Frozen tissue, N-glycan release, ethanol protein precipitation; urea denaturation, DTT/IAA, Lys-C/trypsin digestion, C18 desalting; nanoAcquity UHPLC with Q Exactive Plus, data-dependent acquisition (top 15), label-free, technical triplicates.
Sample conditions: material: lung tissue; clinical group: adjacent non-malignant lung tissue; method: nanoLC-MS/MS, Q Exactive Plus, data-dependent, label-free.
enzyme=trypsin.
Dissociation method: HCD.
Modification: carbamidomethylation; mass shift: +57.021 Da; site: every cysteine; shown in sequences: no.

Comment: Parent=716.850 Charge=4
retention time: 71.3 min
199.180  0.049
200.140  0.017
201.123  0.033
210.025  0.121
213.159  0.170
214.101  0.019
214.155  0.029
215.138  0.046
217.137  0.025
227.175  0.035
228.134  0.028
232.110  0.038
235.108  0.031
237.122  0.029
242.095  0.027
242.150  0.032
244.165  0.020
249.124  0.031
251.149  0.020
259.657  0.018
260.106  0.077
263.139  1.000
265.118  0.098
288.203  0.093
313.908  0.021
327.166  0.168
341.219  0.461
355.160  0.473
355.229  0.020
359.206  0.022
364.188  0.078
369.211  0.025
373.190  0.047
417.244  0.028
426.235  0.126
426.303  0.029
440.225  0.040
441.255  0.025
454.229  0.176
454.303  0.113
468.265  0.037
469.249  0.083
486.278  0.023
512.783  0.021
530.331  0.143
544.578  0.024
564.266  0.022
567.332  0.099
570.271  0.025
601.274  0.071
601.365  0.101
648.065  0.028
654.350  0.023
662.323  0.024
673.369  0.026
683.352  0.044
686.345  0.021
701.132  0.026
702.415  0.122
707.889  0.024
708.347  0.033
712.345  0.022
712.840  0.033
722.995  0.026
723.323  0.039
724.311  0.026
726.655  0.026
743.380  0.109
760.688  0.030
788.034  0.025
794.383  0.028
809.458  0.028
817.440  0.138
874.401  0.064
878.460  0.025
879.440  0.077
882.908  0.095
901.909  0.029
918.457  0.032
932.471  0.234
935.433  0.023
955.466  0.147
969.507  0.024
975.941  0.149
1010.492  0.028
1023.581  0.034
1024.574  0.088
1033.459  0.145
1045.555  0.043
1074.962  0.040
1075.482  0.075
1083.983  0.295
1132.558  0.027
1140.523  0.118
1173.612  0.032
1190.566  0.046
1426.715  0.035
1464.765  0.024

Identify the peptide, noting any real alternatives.
QMLIVITDGESHDHDQLN(+0.98)DTALELR [confident]

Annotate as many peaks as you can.
232.110,a2
242.095,b2-H2O
260.106,b2
288.203,y2
373.190,b3
417.244,y3
468.265,b4-H2O
469.249,b4-NH3
486.278,b4
530.331,y4
567.332,b5-H2O
601.365,y5
702.415,y6
712.345,precursor-H2O⁴⁺
722.995,y19³⁺
760.688,y20³⁺
817.440,y7
874.401,y15-NH3²⁺
882.908,y15²⁺
901.909,b16-NH3²⁺
932.471,y8
955.466,precursor³⁺
975.941,y17²⁺
1033.459,y18²⁺
1045.555,y9
1074.962,y19-H2O²⁺
1075.482,y19-NH3²⁺
1083.983,y19²⁺
1140.523,y20²⁺
1173.612,y10